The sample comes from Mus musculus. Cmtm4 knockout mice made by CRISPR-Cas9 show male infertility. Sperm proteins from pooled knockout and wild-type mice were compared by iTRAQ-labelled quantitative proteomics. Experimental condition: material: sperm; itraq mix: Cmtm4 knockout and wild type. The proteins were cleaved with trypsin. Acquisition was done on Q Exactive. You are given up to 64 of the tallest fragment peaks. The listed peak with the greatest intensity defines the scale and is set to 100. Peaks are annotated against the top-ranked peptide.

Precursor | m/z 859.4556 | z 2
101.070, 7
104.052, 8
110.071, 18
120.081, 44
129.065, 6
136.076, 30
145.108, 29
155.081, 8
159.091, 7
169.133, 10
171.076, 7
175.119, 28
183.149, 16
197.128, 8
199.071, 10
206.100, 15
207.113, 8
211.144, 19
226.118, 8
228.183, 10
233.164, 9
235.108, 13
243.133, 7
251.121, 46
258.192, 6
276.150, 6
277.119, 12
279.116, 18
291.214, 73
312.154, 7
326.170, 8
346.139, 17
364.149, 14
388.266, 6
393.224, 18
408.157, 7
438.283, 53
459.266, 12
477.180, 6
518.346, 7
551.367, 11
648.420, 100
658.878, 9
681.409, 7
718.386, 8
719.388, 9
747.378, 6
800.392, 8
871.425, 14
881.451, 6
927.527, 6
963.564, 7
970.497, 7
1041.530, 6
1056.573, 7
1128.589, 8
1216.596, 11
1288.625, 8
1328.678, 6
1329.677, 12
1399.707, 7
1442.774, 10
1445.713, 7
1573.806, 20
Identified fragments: y1 at 291.214 | y2 at 438.283 | y3 at 551.367 | y4 at 648.420 | y7 at 963.564 | b2 at 279.116 | b3 at 408.157 | b4-H2O at 477.180 | a2 at 251.121 | int. FES-H2O at 346.139 | int. FES at 364.149 | immonium M at 104.052 | immonium F at 120.081 | intact tag at 145.108
Suggested sequence: MFESFIESVPLFK(itraq4)
Confidence: 99%
Not ruled out: none found
Modified residues: an iTRAQ 4-plex tag on K13 | Elemental formula: C80[13C]3H124N15[15N]O21S | Theoretical neutral mass: 1716.8919 Da | Explained intensity: 46% | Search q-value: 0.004 | Protein: cAMP-dependent protein kinase type II-alpha regulatory subunit (Prkar2a, P12367)